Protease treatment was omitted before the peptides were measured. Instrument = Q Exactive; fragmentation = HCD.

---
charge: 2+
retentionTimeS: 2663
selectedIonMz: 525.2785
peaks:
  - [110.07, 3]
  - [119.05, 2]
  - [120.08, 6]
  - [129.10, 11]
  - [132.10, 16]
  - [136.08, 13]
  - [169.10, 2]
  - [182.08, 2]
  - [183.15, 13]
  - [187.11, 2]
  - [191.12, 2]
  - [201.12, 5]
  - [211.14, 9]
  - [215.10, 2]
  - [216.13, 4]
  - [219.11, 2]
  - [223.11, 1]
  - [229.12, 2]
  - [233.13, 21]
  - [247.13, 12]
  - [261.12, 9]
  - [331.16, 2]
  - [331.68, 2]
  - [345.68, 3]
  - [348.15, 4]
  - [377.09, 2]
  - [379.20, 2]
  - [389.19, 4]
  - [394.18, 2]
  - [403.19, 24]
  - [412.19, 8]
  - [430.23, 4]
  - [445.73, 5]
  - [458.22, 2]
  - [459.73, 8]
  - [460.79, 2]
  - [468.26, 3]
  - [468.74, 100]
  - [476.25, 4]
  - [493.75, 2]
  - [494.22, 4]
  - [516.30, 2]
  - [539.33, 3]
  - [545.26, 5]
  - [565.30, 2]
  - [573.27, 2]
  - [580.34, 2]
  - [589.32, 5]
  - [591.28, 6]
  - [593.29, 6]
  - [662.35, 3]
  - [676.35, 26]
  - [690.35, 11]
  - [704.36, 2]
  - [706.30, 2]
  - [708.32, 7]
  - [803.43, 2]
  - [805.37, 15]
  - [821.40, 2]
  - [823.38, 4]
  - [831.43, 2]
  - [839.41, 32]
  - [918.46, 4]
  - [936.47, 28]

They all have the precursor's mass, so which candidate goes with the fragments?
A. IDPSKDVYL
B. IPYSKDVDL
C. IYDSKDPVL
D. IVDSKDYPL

It is B, IPYSKDVDL. Compare the matched b and y ions: 6 for A, 12 for B, 5 for C and 6 for D.

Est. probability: 0.99
Ions assigned: 132.10 (y1) | 247.13 (y2) | 589.32 (y5) | 676.35 (y6) | 839.41 (y7) | 936.47 (y8) | 468.74 (y8^2+) | 211.14 (b2) | 704.36 (b6) | 803.43 (b7) | 918.46 (b8) | 459.73 (b8^2+) | 229.12 (y2-18) | 821.40 (y7-18) | 183.15 (a2) | 187.11 (internal-DV-28) | 215.10 (internal-DV) | 216.13 (internal-SK) | 233.13 (internal-PY-28) | 261.12 (internal-PY) | 331.16 (internal-SKD) | 348.15 (internal-PYS) | 379.20 (internal-YSK) | 430.23 (internal-SKDV) | 458.22 (internal-KDVD) | 476.25 (internal-PYSK) | 494.22 (internal-YSKD) | 591.28 (internal-PYSKD) | 690.35 (internal-PYSKDV) | 136.08 (imm Y)